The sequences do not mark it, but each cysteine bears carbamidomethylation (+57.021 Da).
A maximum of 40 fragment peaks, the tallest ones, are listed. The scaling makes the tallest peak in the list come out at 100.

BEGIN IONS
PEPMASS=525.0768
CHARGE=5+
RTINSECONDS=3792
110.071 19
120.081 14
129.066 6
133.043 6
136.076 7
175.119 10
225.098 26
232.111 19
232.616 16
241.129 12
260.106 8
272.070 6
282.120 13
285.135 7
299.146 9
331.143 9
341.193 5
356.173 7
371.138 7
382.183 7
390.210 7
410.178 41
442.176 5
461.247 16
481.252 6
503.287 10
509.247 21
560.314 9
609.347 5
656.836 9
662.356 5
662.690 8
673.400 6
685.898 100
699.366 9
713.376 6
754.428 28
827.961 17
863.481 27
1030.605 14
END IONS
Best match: SHGQVQCVAFHPSRPFLLVASQR - confident, 99%
Modifications: only the fixed ones | Matched intensity: 83% | Bonds covered: 15 of 22 | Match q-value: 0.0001 | Order not shown by the fragments: S1-H2, C7-V8, P12-R14, P15-L17, S21-Q22
Annotated peaks: [(110.07, "Imm-H"), (120.08, "Imm-F"), (133.04, "Imm-C(cam)"), (175.12, "y1"), (225.10, "b2"), (232.11, "int. CV-CO"), (260.11, "int. CV"), (282.12, "b3"), (285.14, "int. FH"), (331.14, "int. CVA"), (341.19, "int. PSR"), (356.17, "int. AFH"), (382.18, "a4"), (390.21, "y3"), (410.18, "b4"), (461.25, "y4"), (481.25, "a5"), (503.29, "y13+++"), (509.25, "b5"), (560.31, "y5"), (662.36, "y17+++"), (662.69, "y17+++ 13C"), (673.40, "y6"), (685.90, "y12++"), (754.43, "y13++"), (827.96, "y14++"), (863.48, "y15++"), (1030.61, "y9")]

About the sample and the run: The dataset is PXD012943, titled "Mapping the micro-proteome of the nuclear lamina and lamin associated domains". The material is from Mus musculus. enzyme=trypsin. MS instrument: LTQ Orbitrap | fragmentation: HCD.